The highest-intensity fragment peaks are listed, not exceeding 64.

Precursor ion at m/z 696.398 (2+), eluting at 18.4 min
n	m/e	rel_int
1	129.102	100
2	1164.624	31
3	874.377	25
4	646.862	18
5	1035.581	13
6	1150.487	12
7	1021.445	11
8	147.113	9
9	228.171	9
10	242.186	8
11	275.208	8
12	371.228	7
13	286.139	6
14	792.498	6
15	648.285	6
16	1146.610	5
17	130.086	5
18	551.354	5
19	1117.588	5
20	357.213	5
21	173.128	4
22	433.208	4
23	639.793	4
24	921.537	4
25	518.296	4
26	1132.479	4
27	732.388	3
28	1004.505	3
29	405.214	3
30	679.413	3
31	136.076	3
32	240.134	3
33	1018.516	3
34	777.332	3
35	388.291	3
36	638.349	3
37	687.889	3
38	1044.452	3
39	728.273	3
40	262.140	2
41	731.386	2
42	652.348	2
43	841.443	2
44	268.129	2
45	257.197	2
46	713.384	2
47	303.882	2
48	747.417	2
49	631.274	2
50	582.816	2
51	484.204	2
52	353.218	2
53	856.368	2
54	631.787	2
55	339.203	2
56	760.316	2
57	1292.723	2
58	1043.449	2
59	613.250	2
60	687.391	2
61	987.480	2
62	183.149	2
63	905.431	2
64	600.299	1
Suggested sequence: VKENELQYLKK, probability 0.99
Modified residues: none
Calculated mass: 1390.7820 Da
Backbone bonds with an ion: 10 of 10
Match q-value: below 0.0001
Protein's organism: Homo sapiens
Measured neutral mass: 1390.781 Da
Order not shown by the fragments: none
Interpreted peaks: 147.113 y(1), 275.208 y(2), 388.291 y(3), 551.354 y(4), 679.413 y(5), 792.498 y(6), 921.537 y(7), 1035.581 y(8), 518.296 y(8)++, 1164.624 y(9), 582.816 y(9)++, 1292.723 y(10), 646.862 y(10)++, 228.171 b(2), 357.213 b(3), 600.299 b(5), 713.384 b(6), 841.443 b(7), 1004.505 b(8), 1117.588 b(9), 129.102 y(1)-H2O, 130.086 y(1)-NH3, 257.197 y(2)-H2O, 1146.610 y(9)-H2O, 638.349 y(10)-NH3++, 339.203 b(3)-H2O, 987.480 b(8)-NH3, 687.391 prec-H2O++, 687.889 prec-NH3++, 405.214 int(LQY), 136.076 Y immonium

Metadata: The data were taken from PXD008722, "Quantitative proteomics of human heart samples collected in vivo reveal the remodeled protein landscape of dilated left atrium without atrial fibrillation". Taxon: Homo sapiens. Experimental condition: material: right atrium biopsy; clinical group: mitral valve regurgitation; fraction: 6. The digest was prepared with trypsin. For these measurements the instrument was Q Exactive and fragmentation was done by HCD.